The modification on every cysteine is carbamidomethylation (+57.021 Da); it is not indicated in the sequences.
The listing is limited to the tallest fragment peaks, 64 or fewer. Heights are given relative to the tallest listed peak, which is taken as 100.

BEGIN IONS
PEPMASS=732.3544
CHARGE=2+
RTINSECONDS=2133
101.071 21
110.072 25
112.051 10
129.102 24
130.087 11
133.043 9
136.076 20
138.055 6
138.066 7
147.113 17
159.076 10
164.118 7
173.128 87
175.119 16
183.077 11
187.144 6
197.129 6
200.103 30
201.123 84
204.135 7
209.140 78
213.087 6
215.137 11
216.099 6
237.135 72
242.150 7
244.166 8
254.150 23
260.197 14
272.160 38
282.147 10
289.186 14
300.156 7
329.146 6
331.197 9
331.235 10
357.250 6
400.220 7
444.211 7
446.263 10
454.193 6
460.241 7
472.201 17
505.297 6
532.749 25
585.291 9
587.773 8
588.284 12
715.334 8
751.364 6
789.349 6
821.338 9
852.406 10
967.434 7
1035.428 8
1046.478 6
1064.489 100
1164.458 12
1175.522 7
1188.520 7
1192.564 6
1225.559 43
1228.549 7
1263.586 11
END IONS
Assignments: 1064.489 -> y9 | 173.128 -> a2 | 201.123 -> b2 | 272.160 -> b3 | 200.103 -> int. AQ | 532.749 -> y9^2 | 129.102 -> y1-18 | 254.150 -> b3-18 | 101.071 -> imm(Q) | 136.076 -> imm(Y) | 147.113 -> y1 | 1263.586 -> y11 | 130.087 -> y1-17 | 852.406 -> y7 | 331.197 -> y3 | 587.773 -> y10-18^2 | 244.166 -> y2 | 1175.522 -> y10-17 | 460.241 -> y4 | 967.434 -> y8 | 400.220 -> b4 | 751.364 -> y6 | 213.087 -> int. PD | 1046.478 -> y9-18 | 1192.564 -> y10
Rank 1: SIAQPDTYQESPK (99%)
Mods: none; Theoretical neutral mass: 1462.6940 Da; Error: +0.2 ppm; Bonds covered: 10 of 12; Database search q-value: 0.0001; Species: Giardia intestinalis; Observed mass: 1462.694 Da

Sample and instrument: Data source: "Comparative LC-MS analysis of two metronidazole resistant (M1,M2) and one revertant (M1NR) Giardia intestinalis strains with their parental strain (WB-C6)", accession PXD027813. The biological source of the sample is Giardia lamblia ATCC 50803. Proteomic comparison of two UV-mutagenesis-derived, in vitro selected metronidazole-resistant Giardia intestinalis lines (M1, M2) and a spontaneous sensitive revertant (M1NR) with their parental line WB-C6, to find changes underlying metronidazole resistance. Four replicates per line were grown without metronidazole; M1 was also grown with 20 µM metronidazole. Conditions of this sample: material: trophozoite cells; medium: TYI-S-33; strain: WB-C6; genotype: parental, metronidazole sensitive. Proteolysis: trypsin. Peptides were fragmented with HCD and the spectra were recorded on Q Exactive Plus.